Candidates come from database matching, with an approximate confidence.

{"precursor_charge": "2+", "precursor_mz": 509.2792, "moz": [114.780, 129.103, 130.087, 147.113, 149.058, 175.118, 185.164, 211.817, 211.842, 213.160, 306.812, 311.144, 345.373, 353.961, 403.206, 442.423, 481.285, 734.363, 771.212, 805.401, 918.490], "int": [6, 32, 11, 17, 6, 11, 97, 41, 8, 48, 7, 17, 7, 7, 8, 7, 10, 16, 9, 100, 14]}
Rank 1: VLAMNRGEK
Match confidence: 0.98
Modifications: none
Formula: C42H76N14O13S
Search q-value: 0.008
Taxon: Bacillus subtilis
Ion assignments: 129.103 [y1-H2O+], 130.087 [y1-NH3+], 147.113 [y1+], 185.164 [a2+], 213.160 [b2+], 403.206 [y7++], 734.363 [y6+], 805.401 [y7+], 918.490 [y8+]

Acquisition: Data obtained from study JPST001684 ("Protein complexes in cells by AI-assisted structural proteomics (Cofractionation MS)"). The specimen is from Bacillus subtilis subsp. subtilis str. 168. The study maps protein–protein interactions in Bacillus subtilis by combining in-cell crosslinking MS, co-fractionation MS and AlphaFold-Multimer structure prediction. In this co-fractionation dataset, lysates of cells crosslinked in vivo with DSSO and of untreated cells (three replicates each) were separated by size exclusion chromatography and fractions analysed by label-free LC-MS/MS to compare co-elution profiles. Experimental condition: strain: 168. Enzyme used for proteolysis: trypsin. Measured on Q Exactive.